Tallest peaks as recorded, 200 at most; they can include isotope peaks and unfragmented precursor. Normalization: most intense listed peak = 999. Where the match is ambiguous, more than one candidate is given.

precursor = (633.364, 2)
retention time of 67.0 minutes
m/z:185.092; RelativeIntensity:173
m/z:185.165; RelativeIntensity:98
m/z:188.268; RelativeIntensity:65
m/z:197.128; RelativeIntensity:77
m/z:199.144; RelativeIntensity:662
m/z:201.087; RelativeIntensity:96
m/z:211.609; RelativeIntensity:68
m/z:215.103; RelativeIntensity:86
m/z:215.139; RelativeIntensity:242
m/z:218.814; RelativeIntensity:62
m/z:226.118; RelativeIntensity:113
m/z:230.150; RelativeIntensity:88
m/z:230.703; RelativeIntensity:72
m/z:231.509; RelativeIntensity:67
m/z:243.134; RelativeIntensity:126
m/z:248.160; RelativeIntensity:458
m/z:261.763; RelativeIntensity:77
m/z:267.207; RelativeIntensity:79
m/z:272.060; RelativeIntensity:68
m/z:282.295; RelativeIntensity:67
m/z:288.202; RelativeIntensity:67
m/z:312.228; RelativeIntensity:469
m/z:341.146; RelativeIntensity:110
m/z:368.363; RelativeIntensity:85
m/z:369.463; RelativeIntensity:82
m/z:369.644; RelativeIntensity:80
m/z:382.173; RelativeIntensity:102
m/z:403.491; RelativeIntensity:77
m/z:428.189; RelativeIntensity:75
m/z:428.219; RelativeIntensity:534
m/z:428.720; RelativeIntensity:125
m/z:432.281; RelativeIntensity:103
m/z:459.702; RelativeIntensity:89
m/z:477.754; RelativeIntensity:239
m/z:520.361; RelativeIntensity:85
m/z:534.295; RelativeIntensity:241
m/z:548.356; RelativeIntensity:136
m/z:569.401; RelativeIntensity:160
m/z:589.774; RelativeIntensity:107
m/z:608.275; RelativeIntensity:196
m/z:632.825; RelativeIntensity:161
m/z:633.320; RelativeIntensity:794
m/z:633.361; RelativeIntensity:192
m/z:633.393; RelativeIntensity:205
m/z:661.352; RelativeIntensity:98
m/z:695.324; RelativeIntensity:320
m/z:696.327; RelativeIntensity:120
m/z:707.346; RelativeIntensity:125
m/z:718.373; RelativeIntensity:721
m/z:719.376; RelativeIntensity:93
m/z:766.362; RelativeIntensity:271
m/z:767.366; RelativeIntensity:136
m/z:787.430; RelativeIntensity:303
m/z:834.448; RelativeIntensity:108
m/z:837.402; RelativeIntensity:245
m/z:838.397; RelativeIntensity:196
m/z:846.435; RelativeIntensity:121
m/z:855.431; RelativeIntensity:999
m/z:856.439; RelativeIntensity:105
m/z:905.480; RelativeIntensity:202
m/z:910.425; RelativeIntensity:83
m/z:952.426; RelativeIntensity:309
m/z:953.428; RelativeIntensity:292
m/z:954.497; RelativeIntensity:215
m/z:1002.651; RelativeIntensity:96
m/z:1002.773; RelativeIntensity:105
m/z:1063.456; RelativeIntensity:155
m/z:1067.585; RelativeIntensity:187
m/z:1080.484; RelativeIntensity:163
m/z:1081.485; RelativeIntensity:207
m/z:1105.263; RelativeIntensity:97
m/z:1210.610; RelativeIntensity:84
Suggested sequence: VVIVHGGGDAITK, probability 99%
Modifications: none
Elemental formula: C56H96N16O17
Share of listed intensity explained: 47%
Backbone bonds with an ion: 8 of 12
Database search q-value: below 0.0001
From protein: Acetylglutamate kinase (argB, P59297)
Protein's organism: Chlorobaculum tepidum
Annotation:
y9	855.43
y8	718.37
b2	199.14
y9^2	428.22
b3	312.23
y2	248.16
internal-IT	215.14
y11^2	534.30
y10^2	477.75
y10	954.50
b10	905.48
parent^2	633.36
y11	1067.59
b5	548.36
y9^2 M+1	428.72
b9	834.45
y9 M+1	856.44
y4	432.28
y7	661.35
y8 M+1	719.38
y2-H2O	230.15
a5	520.36
internal-IT-H2O	197.13
Probably co-isolated: SPQDAAGWYNR, 2+, precursor 632.79. Ions: b2 185.09, y5 695.32, y6 766.36, y7 837.40, y8 952.43, y9 1080.48

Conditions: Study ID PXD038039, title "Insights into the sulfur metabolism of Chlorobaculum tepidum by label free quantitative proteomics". The sample under study is from Chlorobaculum tepidum TLS. Experimental condition: material: whole cell lysate; time: 40 hours post incubation. The proteins were cleaved with trypsin. Which fragmentation method? HCD.